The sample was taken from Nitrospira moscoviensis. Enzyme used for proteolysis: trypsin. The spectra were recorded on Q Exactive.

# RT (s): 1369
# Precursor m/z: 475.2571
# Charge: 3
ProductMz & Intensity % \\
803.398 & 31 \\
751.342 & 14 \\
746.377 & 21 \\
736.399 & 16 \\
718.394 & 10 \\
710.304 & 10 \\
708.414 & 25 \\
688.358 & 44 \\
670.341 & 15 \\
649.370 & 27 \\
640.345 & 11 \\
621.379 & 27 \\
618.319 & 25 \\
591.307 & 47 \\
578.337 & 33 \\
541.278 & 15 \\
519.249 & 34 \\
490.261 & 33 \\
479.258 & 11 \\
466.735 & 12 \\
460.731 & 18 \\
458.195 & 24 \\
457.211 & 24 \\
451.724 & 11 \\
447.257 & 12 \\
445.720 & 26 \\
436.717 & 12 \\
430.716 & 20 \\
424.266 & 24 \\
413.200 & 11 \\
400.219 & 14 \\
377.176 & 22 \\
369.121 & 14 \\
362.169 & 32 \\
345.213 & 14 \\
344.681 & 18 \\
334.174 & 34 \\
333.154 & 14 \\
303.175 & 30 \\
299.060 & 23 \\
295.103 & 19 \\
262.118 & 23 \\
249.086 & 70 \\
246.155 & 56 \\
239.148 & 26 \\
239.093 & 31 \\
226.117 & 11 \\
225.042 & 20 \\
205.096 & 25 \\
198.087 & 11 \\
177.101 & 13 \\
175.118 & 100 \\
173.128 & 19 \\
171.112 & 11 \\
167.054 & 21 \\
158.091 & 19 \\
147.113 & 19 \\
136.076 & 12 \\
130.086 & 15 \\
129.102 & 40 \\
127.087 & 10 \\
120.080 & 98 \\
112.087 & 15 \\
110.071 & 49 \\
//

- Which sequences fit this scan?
  VRPAPGASPTLSDR
Probability: 0.99

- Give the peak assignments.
  112.087 = imm. R-NH3 | 120.080 = b2-NH3^2 | 158.091 = y1-NH3 | 175.118 = y1 | 226.117 = APG internal | 239.148 = b2-NH3 | 344.681 = y6^2 | 377.176 = y3 | 424.266 = b4 | 490.261 = y4 | 578.337 = b6 | 591.307 = y5 | 621.379 = a7 | 649.370 = b7 | 670.341 = y6-H2O | 688.358 = y6 | 708.414 = a8 | 718.394 = b8-H2O | 736.399 = b8
Probable co-eluting peptide: FGGAVTDAGR [z=2] - 205.096 = b2 | 262.118 = b3 | 303.175 = y3 | 333.154 = b4 | 519.249 = y5 | 618.319 = y6 | 746.377 = y8 | 803.398 = y9